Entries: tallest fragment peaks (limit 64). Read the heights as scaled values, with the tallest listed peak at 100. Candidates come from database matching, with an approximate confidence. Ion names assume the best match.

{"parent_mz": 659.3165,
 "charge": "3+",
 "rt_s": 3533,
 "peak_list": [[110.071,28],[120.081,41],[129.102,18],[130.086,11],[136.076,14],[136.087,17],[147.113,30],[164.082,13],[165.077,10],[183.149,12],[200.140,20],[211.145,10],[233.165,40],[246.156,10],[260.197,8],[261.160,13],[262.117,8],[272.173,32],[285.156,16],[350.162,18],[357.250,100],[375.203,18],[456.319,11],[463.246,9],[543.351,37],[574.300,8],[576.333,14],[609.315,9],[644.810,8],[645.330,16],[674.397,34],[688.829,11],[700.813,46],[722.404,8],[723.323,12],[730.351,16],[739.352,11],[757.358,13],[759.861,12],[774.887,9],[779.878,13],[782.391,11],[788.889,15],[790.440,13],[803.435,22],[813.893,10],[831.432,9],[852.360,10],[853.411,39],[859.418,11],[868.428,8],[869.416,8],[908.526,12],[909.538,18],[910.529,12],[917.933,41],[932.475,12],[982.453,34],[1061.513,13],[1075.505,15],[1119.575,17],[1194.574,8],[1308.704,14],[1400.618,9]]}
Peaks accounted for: {"y2 +AR": 246.156, "y3 +E": 375.203, "y5 +QA": 574.300, "y6 +A": 645.330, "y7 +H": 782.391, "y12": 1400.618, "y12^2": 700.813, "y13^2 +L": 757.358, "y14^2 +I": 813.893, "b1 +[+26.0157]-H": 164.082, "b2 +W": 350.162, "b3 +I": 463.246, "b4 +L": 576.333, "b9": 1194.574, "b8-H2O": 1061.513, "a1": 136.087, "imm. H": 110.071, "imm. Y": 136.076}
Top candidate: [+26.0157]-HWILPQDYDHAQAEAR
Assignment confidence: 0.85
Modified residues: an acetaldehyde adduct on the N-terminus
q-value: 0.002
From protein: Reticulocalbin-1 (Rcn1, Q05186)
Protein positions: 265-280
Species: Mus musculus
Measured neutral mass: 1974.928 Da
Residues the ladder does not order: P5-D9, Q12-A13, A15-R16

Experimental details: Sample species: Mus musculus. Recorded for this sample: material: primary myoblasts; genotype: floxed control (Tnf flox); time: 2 days differentiation; extract: cytoplasmic protein fraction. Digest: trypsin. The mass spectrometer used was Orbitrap Exploris 480, with HCD as the fragmentation method.